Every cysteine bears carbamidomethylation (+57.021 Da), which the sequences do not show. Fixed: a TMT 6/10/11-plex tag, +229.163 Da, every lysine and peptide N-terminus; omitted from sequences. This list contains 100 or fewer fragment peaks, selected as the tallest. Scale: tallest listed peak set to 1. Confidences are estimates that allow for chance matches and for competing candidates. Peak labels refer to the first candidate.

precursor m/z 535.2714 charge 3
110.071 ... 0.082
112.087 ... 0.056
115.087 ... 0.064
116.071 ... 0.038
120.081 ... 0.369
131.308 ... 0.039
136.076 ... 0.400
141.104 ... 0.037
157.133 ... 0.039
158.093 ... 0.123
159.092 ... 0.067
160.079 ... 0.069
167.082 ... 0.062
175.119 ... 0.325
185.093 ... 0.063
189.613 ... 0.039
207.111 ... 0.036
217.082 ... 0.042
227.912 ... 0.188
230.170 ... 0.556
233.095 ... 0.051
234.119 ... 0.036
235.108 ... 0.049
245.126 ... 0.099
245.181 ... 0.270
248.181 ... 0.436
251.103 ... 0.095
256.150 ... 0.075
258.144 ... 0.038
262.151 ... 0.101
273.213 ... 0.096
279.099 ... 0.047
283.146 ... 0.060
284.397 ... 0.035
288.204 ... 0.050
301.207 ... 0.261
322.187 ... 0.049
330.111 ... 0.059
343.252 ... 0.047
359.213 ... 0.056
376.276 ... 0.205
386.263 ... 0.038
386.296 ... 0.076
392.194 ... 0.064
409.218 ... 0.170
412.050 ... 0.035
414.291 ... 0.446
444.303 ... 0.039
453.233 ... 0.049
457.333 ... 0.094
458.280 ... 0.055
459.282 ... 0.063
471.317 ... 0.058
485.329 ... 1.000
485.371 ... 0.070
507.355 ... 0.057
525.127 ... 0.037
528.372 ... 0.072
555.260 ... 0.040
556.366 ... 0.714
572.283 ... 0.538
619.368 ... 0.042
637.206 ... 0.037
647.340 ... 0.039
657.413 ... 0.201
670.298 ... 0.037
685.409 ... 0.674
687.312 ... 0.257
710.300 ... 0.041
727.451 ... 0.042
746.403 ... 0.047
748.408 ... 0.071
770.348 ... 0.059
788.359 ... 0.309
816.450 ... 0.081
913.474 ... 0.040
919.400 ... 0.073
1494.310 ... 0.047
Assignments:
175.119: y1
262.151: y2
409.218: y3
572.283: y4
687.312: y5
788.359: y6
919.400: y7
301.207: b1
414.291: b2
485.329: b3
556.366: b4
685.409: b5
816.450: b6
158.093: y1-NH3
245.126: y2-NH3
392.194: y3-NH3
555.260: y4-NH3
770.348: y6-H2O
273.213: a1
386.296: a2
457.333: a3
528.372: a4
657.413: a5
207.111: internal FS-CO
217.082: internal TD
233.095: internal MT
235.108: internal FS
251.103: internal DY-CO
279.099: internal DY
112.087: imm(R-NH3)
120.081: imm(F)
136.076: imm(Y)
230.170: cleaved tag
Putative IDs: {"ALAAEMTDYFSR": "99%"}
Precursor mass error: +0.6 ppm; Share of listed intensity explained: 71%; Cleavages seen: 11 of 11; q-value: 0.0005; Measured neutral mass: 1602.792 Da; Order taken from the database: none

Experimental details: Sample from Homo sapiens. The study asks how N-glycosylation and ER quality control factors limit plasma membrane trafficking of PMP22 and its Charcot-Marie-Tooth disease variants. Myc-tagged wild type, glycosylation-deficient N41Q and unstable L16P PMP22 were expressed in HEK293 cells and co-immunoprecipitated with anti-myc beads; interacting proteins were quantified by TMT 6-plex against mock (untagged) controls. Experimental condition: strain: HEK293; material: cell lysate; treatment: anti-myc co-immunoprecipitation (PMP22 bait); extract: anti-myc immunoprecipitate; method: TMT 6-plex, MudPIT LC-MS/MS. The proteins had been digested by trypsin. Tandem mass spectra were obtained by HCD.